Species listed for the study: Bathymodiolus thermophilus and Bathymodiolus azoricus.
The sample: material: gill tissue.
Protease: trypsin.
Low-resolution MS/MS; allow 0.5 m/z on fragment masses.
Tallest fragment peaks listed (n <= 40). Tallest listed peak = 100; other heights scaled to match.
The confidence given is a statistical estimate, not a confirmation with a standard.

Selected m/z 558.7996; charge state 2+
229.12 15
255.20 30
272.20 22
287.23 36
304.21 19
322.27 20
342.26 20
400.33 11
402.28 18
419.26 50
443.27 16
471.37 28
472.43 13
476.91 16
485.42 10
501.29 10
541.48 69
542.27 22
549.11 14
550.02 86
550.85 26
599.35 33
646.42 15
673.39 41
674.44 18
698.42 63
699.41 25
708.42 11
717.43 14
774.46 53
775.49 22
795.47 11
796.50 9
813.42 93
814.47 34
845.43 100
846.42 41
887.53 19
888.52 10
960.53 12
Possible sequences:
1) FRDVQAQPR - 99%
Mass error: +0.9 ppm | Explained intensity: 62% | Bonds covered: 7 of 8 | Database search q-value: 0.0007 | Observed mass: 1115.585 Da | Residues the ladder does not order: P8-R9
Annotation:
mz,ion
255.20,y2-NH3
272.20,y2
287.23,b2-NH3
304.21,b2
400.33,y3
402.28,b3-NH3
419.26,b3
471.37,y4
485.42,y8^2
501.29,b4-NH3
550.02,precursor-H2O^2
599.35,y5
646.42,b5
698.42,y6
717.43,b6
795.47,y7-H2O
813.42,y7
814.47,y7+i
845.43,b7
846.42,b7+i